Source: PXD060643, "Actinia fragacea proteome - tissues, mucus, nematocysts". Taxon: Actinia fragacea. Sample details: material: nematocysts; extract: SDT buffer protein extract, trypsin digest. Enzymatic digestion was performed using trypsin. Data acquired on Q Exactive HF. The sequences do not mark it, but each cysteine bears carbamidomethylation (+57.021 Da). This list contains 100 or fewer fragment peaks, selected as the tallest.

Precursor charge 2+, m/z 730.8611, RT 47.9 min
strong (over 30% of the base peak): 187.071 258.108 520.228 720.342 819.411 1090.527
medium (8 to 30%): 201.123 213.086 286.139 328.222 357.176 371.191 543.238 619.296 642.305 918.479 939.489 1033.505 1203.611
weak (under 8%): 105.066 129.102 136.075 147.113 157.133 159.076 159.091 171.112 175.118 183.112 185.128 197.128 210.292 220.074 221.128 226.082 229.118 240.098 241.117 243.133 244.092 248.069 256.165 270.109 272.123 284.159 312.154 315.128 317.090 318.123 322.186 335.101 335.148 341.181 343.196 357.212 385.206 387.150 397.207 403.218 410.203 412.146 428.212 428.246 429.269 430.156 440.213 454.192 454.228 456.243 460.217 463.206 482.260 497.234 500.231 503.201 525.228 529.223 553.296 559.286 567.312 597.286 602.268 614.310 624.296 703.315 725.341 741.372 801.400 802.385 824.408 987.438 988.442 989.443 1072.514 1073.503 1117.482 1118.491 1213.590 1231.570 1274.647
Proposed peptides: {"DAALGDVVTVGQCR": "99%"}
Modified residues: only the fixed ones
Elemental formula: C59H101N19O22S
Monoisotopic mass: 1459.7089 Da
Matched intensity: 78%
From protein: Small ribosomal subunit protein uS17 (LOC116298382, A0A6P8ICF9)
Protein positions: 118-131
Observed mass: 1459.708 Da
Annotation:
1090.527: y10
258.108: b3
819.411: y7
720.342: y6
187.071: b2
520.228: y4
918.479: y8
1033.505: y9
619.296: y5
1203.611: y11
371.191: b4
543.238: b6
286.139: int LGD
201.123: int VT
357.176: int ALGD
642.305: b7
159.076: a2
185.128: int AL
357.212: int VTVG
463.206: y3
385.206: int LGDV
428.212: b5
175.118: y1
335.148: y2
318.123: y2-NH3
343.196: a4
157.133: int AL-CO
525.228: b6-H2O
503.201: y4-NH3
703.315: y6-NH3
824.408: b9-H2O
614.310: a7
624.296: b7-H2O
1274.647: y12
1073.503: y10-NH3
240.098: b3-H2O
602.268: y5-NH3
171.112: int LG
183.112: int VT-H2O
741.372: b8
272.123: int GDV
801.400: y7-H2O
802.385: y7-NH3
256.165: int AAL
1072.514: y10-H2O